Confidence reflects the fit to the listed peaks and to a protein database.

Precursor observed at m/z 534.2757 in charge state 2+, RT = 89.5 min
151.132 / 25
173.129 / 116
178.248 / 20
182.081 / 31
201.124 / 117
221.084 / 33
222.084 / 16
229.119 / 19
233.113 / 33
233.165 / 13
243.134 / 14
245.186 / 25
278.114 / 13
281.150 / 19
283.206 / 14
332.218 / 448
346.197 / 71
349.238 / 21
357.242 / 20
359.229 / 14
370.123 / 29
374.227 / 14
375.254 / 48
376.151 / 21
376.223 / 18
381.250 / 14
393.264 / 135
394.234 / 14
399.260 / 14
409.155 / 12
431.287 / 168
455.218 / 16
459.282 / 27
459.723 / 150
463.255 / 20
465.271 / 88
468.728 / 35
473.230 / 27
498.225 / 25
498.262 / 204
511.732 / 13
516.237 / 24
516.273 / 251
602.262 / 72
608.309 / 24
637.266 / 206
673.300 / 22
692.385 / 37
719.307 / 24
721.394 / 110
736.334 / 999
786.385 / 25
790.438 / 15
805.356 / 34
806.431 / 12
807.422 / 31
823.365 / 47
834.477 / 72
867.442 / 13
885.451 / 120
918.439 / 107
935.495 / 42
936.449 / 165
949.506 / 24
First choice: NYMEVVSLL
Probability: 0.99
PTMs: none | Elemental formula: C48H78N10O15S | Bond coverage: 6 of 8 | Source protein: Glycerol-3-phosphate dehydrogenase, mitochondrial (GPD2, P43304) | Residues: 245-253 | Organism: Homo sapiens | Order not shown by the fragments: N1-Y2, E4-V5
Fragment annotation:
736.334 → b6
332.218 → y3
637.266 → b5
431.287 → y4
936.449 → b8
201.124 → int. SL
173.129 → int. SL-CO
918.439 → b8-H2O
823.365 → b7
935.495 → y8-H2O
805.356 → b7-H2O
245.186 → y2
719.307 → b6-NH3
229.119 → int. EV
790.438 → y7
399.260 → int. VVSL
278.114 → b2
409.155 → b3

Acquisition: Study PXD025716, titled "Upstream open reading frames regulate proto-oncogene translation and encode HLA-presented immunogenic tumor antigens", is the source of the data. Taxonomy: Homo sapiens. The sample: material: CD34-enriched hematopoietic progenitor cells from mobilized blood; clinical group: benign (no hematological malignancy); extract: HLA class I peptides (W6/32 immunoaffinity); method: nano-LC-MS/MS, Orbitrap Fusion Lumos, CID, positive. The experiment did not involve protease digestion of the sample. Fragment ions were generated by CID.